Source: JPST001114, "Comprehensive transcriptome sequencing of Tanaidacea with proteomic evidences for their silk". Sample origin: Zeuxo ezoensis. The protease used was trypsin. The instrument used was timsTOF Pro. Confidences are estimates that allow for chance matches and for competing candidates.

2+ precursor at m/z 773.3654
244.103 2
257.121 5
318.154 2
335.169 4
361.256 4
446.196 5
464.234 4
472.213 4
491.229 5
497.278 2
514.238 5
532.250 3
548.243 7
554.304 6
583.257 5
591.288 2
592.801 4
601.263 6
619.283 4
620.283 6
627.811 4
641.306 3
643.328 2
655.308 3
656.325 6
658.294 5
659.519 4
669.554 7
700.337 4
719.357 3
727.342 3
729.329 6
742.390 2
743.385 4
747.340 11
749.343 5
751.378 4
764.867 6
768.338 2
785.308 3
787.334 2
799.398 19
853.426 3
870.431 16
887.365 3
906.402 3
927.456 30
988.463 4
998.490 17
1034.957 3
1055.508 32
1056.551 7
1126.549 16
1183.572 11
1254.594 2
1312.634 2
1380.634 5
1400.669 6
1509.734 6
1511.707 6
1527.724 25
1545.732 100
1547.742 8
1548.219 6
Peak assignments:
1545.732 → parent
1055.508 → y13
927.456 → y11
799.398 → y9
998.490 → y12
870.431 → y10
1126.549 → y14
747.340 → b10
1183.572 → y15
548.243 → b7
656.325 → y17 2+
729.329 → b10-H2O
601.263 → b8-H2O
764.867 → parent-NH3 2+
554.304 → y6
658.294 → b9-H2O
257.121 → int GAGA
1380.634 → y18-H2O
491.229 → b6
619.283 → b8
627.811 → y16 2+
464.234 → y11 2+
853.426 → y10-NH3
591.288 → a8
497.278 → y5
742.390 → y8
1254.594 → y16
Likeliest peptide: FSGAGAGAGAGTSGPAGPR
Match probability: 0.99
Close rivals: n/a
Modifications: none
Molecular formula: C64H100N22O23
Precursor error: -10.9 ppm
Explained intensity: 66%
Backbone bonds with an ion: 12 of 18
Neutral mass: 1544.716 Da